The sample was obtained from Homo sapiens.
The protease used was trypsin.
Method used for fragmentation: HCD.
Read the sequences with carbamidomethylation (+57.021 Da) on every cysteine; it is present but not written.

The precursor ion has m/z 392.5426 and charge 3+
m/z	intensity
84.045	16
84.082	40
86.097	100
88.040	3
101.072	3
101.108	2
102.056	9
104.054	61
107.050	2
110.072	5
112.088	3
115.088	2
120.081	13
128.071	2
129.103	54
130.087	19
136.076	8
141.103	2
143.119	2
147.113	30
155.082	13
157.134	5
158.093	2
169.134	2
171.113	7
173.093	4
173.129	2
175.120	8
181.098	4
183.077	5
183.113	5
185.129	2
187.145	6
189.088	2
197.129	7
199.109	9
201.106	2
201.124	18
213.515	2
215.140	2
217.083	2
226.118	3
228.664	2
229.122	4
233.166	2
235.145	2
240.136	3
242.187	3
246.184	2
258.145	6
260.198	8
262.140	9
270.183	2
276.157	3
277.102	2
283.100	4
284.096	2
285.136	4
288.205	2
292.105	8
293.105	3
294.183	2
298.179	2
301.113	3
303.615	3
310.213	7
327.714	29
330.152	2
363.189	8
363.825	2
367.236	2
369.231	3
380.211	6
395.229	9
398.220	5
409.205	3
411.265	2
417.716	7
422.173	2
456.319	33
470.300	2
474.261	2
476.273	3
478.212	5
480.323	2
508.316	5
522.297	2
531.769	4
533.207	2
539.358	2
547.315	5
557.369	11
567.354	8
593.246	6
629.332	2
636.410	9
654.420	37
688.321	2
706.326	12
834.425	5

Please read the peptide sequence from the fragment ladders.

The precursor appears at m/z 392.5426 with charge 3+; its neutral mass is 1174.606 Da.

The y ions, taken from the C-terminus, build up from water plus a proton (19.018):
y1 147.113: +128.095 = K
y2 262.140: +115.027 = D
y4 478.212: +216.072 = possibly D + T, or E + S (order not shown)
y5 593.246: +115.034 = D
y6 706.326: +113.080 = L/I
y7 834.425: +128.099 = K
From the last y ion to the whole peptide (MH+): 341.19 = unidentified residues

b series, reading in from the N-terminus, initial value a proton (1.007):
b2 229.122: +228.115 = possibly D + L/I, or E + V (order not shown)
b4 470.300: +241.178 = possibly K + L/I (order not shown)

From b 229.122, y 834.425 and the neutral mass: 113.07 = L/I

That gives [gap 228.115]LKLD[gap 216.072]DK; these steps do not settle the rest. Read L as L or I.

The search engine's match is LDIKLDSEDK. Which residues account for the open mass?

The gap of 228.115 is LD, calculated 228.111.
The gap of 216.072 is SE, calculated 216.075.
The peptide's calculated mass is 1174.608 Da.

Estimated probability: 0.99
Explained peaks:
147.113 → y1+
262.140 → y2+
478.212 → y4+
593.246 → y5+
706.326 → y6+
834.425 → y7+
417.716 → y7++
474.261 → y8++
531.769 → y9++
229.122 → b2+
470.300 → b4+
129.103 → y1-H2O+
130.087 → y1-NH3+
688.321 → y6-H2O+
409.205 → y7-NH3++
201.124 → a2+
84.045 → imm E-H2O
84.082 → imm K-NH3
86.097 → imm L/I
88.040 → imm D
101.108 → imm K
102.056 → imm E
Likely co-fragmented peptide: MPTPVIK/2 at m/z 393.23, with y2+ 260.198, b3+ 330.152, y4+ 456.319, y5+ 557.369, y6+ 654.420